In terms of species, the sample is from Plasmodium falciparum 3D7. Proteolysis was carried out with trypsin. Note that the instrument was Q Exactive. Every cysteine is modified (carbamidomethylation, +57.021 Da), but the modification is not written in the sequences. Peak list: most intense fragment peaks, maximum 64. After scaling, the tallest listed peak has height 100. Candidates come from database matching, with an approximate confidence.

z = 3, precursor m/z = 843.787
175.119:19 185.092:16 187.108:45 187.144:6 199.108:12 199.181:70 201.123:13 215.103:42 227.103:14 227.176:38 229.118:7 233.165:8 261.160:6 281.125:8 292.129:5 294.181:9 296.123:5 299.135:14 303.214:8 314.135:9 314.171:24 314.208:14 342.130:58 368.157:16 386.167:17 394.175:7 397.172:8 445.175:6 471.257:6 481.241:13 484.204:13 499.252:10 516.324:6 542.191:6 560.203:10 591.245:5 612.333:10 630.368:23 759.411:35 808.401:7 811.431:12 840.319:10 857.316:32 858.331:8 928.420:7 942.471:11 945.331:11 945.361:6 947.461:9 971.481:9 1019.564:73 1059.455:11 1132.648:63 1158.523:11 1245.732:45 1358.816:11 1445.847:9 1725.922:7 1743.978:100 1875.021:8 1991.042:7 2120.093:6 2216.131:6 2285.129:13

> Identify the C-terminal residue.
R, arginine.

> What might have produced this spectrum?
- LISPEDMPSNSIILFLENNVKR - almost certain

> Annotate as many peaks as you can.
175.119 = y1, 185.092 = internal-SP, 199.108 = internal-PE-CO, 199.181 = a2, 201.123 = internal-IS, 227.103 = internal-PE, 227.176 = b2, 233.165 = internal-LF-CO, 261.160 = internal-LF, 281.125 = internal-PSN-H2O, 296.123 = internal-SPE-H2O, 299.135 = internal-PSN, 303.214 = y2, 314.135 = internal-SPE, 314.208 = b3, 342.130 = internal-PED, 386.167 = internal-PSNS, 499.252 = internal-PSNSI, 516.324 = y4, 612.333 = internal-PSNSII, 630.368 = y5, 759.411 = y6, 1019.564 = y8, 1132.648 = y9, 1245.732 = y10, 1358.816 = y11, 1445.847 = y12, 1743.978 = y15, 1875.021 = y16, 2216.131 = y19